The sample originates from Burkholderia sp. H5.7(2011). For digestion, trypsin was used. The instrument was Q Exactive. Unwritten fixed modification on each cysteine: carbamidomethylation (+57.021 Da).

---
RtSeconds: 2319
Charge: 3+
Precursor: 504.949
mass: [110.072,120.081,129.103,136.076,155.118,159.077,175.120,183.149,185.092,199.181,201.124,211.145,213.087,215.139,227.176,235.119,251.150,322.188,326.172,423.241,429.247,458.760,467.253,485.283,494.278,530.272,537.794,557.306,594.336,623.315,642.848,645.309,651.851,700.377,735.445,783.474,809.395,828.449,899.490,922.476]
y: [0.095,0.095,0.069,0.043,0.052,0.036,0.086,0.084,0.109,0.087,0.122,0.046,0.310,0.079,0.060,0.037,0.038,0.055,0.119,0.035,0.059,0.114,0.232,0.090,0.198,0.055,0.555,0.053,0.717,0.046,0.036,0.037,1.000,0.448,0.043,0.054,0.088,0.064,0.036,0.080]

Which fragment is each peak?
120.081 Imm-F, 159.077 internal SA, 175.120 y1, 183.149 a2, 185.092 internal PD-CO, 201.124 internal LS, 211.145 b2, 213.087 internal PD, 326.172 b3, 423.241 y8²⁺, 458.760 y9²⁺, 467.253 y14³⁺, 485.283 y5, 494.278 y10²⁺, 537.794 y11²⁺, 594.336 y12²⁺, 642.848 y13-H2O²⁺, 651.851 y13²⁺, 700.377 y14²⁺, 828.449 y8-NH3, 899.490 y9-NH3

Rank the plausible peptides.
#1 LPDLSAAGFRPVGGR, probability 99%